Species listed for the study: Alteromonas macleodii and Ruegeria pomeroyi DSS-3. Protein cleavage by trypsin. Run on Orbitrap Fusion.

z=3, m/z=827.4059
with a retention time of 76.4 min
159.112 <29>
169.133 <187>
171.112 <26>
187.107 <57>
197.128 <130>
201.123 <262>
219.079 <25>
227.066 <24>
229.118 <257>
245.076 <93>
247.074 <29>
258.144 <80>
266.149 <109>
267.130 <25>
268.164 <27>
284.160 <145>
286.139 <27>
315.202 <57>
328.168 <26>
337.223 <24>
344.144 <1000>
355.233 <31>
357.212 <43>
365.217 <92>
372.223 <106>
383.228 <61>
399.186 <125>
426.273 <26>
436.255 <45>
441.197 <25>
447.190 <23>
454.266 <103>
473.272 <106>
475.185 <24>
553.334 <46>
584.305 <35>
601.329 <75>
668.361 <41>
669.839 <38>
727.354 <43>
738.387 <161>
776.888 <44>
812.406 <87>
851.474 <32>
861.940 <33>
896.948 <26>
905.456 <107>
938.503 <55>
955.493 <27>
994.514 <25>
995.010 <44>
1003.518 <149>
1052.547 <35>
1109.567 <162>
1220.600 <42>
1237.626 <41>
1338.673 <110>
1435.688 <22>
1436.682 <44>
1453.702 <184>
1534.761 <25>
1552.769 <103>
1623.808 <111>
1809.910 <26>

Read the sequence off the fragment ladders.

The precursor's neutral mass is 2479.196 Da, given m/z 827.4059 and charge 3+.

For the y series, read from the C-terminus and start from water plus a proton (19.018):
y ion 315.202: +296.184 = a gap of unknown composition
y ion 372.223: +57.021 = G
y ion 473.272: +101.049 = T
y ion 601.329: +128.057 = Q
y ion 738.387: +137.058 = H
y ion 851.474: +113.087 = L/I
y ion 938.503: +87.029 = S
y ion 1052.547: +114.044 = N
y ion 1109.567: +57.020 = G
y ion 1237.626: +128.059 = Q
y ion 1338.673: +101.047 = T
y ion 1453.702: +115.029 = D
y ion 1552.769: +99.067 = V
y ion 1623.808: +71.039 = A
y ion 1809.910: +186.102 = perhaps S + V (order unknown)
Beyond the last y ion, up to the whole peptide (MH+): 670.29 = a gap of unknown composition

Start at 1.007 (a proton) and follow the b series from the N-terminus:
b2 229.118: +228.111 = perhaps D + L/I, or E + V, or M + P (order unknown)
b3 344.144: +115.026 = D
b4 475.185: +131.041 = M

Joining the ladders at b 475.185 and y 1809.910: 196.12 = perhaps P + V (order unknown)

So far the sequence reads [gap 228.111]DM[gap 196.12][gap 186.102]AVDTQGNSLHQTG[gap 296.184], with masses in place of the unread parts. Mass does not tell L from I, so L stands for either.

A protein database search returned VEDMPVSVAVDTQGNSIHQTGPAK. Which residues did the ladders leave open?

228.111: VE, 228.111 by calculation
196.12: PV, 196.121 by calculation
186.102: SV, 186.100 by calculation
296.184: PAK, 296.185 by calculation
Whole peptide: calculated 2479.201 Da, measured 2479.196.

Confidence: 0.99
Fragment assignments: 344.14 = b3 | 201.12 = a2 | 229.12 = b2 | 169.13 = int. PV-CO | 1453.70 = y14 | 1109.57 = y11 | 738.39 = y7 | 1003.52 = y20++ | 284.16 = int. PVS | 197.13 = int. PV | 1623.81 = y16 | 1338.67 = y13 | 266.15 = int. PVS-H2O | 905.46 = y18++ | 473.27 = y5 | 372.22 = y4 | 454.27 = int. PVSVA | 1552.77 = y15 | 245.08 = int. ED | 812.41 = y16++ | 258.14 = int. SVA | 601.33 = y6 | 383.23 = int. PVSV | 315.20 = y3 | 187.11 = int. VS | 938.50 = y9 | 553.33 = int. PVSVAV | 995.01 = y20-NH3++ | 776.89 = y15++ | 1436.68 = y14-NH3 | 727.35 = y14++ | 357.21 = int. VSVA | 1220.60 = y12-NH3 | 1237.63 = y12 | 669.84 = y13++ | 1052.55 = y10 | 584.31 = y6-NH3 | 861.94 = y17++ | 851.47 = y8 | 247.07 = int. DM | 159.11 = int. VS-CO | 286.14 = int. AVD | 328.17 = int. MPV | 1809.91 = y18 | 171.11 = int. VA | 896.95 = y18-NH3++ | 219.08 = int. DM-CO | 994.51 = y20-H2O++ | 1534.76 = y15-H2O | 227.07 = int. ED-H2O | 475.19 = b4 | 447.19 = a4 | 1435.69 = y14-H2O